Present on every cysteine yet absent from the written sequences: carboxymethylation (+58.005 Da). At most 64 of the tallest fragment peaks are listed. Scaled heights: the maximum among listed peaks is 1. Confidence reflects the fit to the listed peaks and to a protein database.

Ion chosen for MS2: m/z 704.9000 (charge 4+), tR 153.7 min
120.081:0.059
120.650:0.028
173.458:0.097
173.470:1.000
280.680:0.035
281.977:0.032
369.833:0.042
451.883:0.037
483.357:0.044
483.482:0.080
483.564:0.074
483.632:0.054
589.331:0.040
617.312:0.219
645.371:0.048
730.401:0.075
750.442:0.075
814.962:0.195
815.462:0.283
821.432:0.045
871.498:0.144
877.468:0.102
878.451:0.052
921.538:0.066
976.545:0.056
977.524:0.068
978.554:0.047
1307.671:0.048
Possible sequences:
1. KAQLVVIAHDVDPIELVVFLPALCR 90%
Modifications: only the fixed ones | Error: +1.4 ppm | Protein: Large ribosomal subunit protein eL8 (RPL7A, P62424) | Residues: 151-175
Labelled peaks: y5 at 617.31; y6 at 730.40; y7 at 877.47; y8 at 976.55; b12(2+) at 645.37; b14(2+) at 750.44; b15(2+) at 814.96; b16(2+) at 871.50; immonium F at 120.08; b15(2+)+i at 815.46

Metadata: Sampled organism(s): Homo sapiens. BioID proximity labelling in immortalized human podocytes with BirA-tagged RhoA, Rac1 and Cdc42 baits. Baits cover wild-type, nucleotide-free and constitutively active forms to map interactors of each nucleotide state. Sample conditions: material: immortalized podocytes, streptavidin pulldown; treatment: BioID bait Cdc42; genotype: wild type. Protease used: trypsin. Mass spectrometer used: Orbitrap Fusion.